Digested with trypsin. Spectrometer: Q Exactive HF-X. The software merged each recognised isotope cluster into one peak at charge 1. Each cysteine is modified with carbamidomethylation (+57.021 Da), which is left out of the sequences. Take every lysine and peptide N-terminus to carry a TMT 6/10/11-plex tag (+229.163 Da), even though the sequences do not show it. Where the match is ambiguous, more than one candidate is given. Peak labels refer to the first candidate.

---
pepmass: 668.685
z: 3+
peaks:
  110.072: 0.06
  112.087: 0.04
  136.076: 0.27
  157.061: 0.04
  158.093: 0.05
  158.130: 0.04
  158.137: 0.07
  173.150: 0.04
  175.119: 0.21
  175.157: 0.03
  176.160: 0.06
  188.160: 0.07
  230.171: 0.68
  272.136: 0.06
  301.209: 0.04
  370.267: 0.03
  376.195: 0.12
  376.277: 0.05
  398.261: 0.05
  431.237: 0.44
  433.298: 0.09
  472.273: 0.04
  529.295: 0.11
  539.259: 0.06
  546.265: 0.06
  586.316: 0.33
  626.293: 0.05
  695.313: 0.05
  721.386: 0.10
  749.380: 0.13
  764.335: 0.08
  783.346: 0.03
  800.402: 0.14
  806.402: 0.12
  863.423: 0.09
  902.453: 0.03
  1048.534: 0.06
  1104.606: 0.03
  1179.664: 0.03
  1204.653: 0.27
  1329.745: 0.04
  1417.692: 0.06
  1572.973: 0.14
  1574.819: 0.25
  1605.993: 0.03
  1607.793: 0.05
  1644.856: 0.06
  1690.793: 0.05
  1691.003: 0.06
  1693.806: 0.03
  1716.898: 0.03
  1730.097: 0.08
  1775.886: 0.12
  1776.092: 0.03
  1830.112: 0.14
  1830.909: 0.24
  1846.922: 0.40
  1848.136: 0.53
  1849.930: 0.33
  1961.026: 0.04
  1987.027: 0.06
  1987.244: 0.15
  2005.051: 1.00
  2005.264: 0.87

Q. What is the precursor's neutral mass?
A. 2003.033 Da, calculated as (m/z − 1.00728) × 3.

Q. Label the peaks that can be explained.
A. cleaved tag at 230.17 | y_4 at 431.24 | y_9 at 1204.65 | y_1 at 175.12 | b_6 at 800.40 | b_10-NH3²⁺ at 721.39 | b_12 at 1644.86 | y_5 at 546.27 | y_2-NH3 at 272.14 | b_2 at 398.26 | y_1-NH3 at 158.09 | immonium R-NH3 at 112.09 | b_9 at 1329.75 | a_2 at 370.27

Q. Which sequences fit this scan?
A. PAGTEDTAKEDAANR (99%)